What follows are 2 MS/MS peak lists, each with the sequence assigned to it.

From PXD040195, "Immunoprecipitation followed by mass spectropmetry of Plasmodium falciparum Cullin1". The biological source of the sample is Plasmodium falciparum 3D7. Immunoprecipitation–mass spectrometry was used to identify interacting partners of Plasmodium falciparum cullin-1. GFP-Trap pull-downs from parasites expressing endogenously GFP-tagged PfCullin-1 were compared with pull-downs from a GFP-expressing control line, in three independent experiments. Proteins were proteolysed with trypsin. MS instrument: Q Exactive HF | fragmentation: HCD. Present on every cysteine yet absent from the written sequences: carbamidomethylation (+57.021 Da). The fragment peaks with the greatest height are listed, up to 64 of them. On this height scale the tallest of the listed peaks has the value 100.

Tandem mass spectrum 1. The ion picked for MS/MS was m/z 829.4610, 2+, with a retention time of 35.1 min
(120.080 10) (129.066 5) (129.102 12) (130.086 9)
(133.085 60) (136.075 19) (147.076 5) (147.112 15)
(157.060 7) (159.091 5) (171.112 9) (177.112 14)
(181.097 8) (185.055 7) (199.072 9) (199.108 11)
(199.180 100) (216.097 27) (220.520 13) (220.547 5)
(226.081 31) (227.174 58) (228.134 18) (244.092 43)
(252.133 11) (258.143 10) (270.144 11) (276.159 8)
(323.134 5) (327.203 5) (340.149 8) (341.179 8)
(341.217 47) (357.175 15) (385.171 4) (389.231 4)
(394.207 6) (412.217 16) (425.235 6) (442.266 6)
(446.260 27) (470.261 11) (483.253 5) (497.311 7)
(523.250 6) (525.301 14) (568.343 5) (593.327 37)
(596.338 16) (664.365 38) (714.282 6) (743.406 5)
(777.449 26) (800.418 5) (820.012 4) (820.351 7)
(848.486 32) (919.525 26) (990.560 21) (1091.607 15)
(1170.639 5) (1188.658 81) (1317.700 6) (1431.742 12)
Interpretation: IINEPTAAALAFGLEK (firm, 99%)
Modified residues: none
Formula: C76H124N18O23
Theoretical neutral mass: 1656.9087 Da
From protein: Heat shock protein 70 (PF3D7_1134000, Q8II24)
Protein positions: 207-222
Neutral mass: 1656.907 Da
Peak labels: 120.080 (imm(F)), 129.102 (y1-H2O+), 130.086 (y1-NH3+), 147.112 (y1+), 171.112 (int GL), 181.097 (int PT-H2O), 199.108 (int PT), 199.180 (a2+), 216.097 (int NE-CO), 226.081 (int NE-H2O), 227.174 (b2+), 228.134 (int IN), 244.092 (int NE), 252.133 (int PTA-H2O), 258.143 (y2-H2O+), 270.144 (int PTA), 327.203 (int AAAL), 341.179 (int PTAA), 341.217 (b3+), 357.175 (int INE), 412.217 (int PTAAA), 442.266 (a4+), 446.260 (y4+), 470.261 (b4+), 525.301 (int PTAAAL), 593.327 (y5+), 664.365 (y6+), 777.449 (y7+), 848.486 (y8+), 919.525 (y9+), 990.560 (y10+), 1091.607 (y11+), 1170.639 (y12-H2O+), 1188.658 (y12+), 1317.700 (y13+), 1431.742 (y14+)

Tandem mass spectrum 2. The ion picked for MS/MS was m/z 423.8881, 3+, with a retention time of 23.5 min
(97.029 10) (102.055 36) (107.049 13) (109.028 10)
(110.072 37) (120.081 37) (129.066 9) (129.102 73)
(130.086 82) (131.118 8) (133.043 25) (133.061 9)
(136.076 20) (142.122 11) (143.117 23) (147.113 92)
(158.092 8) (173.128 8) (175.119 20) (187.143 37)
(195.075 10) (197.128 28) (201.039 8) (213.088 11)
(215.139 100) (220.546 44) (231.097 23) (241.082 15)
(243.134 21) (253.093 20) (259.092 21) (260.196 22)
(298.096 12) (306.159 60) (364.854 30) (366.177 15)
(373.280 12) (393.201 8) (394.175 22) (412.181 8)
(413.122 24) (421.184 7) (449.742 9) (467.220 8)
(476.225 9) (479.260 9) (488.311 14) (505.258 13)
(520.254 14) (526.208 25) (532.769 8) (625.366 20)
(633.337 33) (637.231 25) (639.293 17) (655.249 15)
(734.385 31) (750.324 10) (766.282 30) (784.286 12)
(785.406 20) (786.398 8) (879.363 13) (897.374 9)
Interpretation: LEELCHDLLK (firm, 99%)
Modified residues: only the fixed ones
Formula: C55H92N14O18S
Theoretical neutral mass: 1268.6435 Da
From protein: Heat shock protein 70 (PF3D7_1134000, Q8II24)
Protein positions: 339-348
Neutral mass: 1268.642 Da
Peak labels: 102.055 (imm(E)), 110.072 (imm(H)), 129.102 (y1-H2O+), 130.086 (y1-NH3+), 133.043 (imm(C(cam))), 147.113 (y1+), 187.143 (y3++), 215.139 (a2+), 243.134 (b2+), 260.196 (y2+), 366.177 (int HDL), 373.280 (y3+), 393.201 (y6++), 413.122 (int CHD), 449.742 (y7++), 479.260 (int HDLL), 488.311 (y4+), 505.258 (y8-H2O++), 526.208 (int LCHD), 625.366 (y5+), 879.363 (b7-H2O+), 897.374 (b7+)